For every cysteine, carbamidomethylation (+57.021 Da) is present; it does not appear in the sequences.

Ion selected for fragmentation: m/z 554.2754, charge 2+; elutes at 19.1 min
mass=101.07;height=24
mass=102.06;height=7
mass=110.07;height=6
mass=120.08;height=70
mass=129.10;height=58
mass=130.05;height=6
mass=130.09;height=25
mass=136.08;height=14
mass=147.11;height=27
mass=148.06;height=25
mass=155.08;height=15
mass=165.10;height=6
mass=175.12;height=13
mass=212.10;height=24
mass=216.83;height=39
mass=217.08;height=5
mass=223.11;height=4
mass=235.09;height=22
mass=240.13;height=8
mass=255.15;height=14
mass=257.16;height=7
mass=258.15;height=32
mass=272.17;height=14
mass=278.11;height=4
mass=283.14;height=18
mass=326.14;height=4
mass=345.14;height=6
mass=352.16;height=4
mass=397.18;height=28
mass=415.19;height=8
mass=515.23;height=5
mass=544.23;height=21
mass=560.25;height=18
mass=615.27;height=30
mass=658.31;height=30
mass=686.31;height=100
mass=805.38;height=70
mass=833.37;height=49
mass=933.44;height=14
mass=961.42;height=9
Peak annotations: 686.31 (b6), 805.38 (a7), 120.08 (imm F), 129.10 (y1-H2O), 833.37 (b7), 258.15 (y2-NH3), 658.31 (a6), 615.27 (b5), 397.18 (b3-H2O), 147.11 (y1), 130.09 (y1-NH3), 101.07 (imm Q), 544.23 (b4), 283.14 (b2-NH3), 933.44 (a8), 272.17 (a2), 961.42 (b8), 415.19 (b3), 257.16 (y2-H2O), 102.06 (imm E), 217.08 (internal TD)
Plausible peptides:
  [Acetyl]-RTDEAAFQK, moderate

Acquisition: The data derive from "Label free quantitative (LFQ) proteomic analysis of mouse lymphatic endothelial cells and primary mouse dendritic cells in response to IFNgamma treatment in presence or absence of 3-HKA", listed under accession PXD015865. The sample originates from Mus musculus. Experimental condition: extract: total cell lysate, 1D gel bands. Proteolysis: trypsin. Acquisition was done on Q Exactive.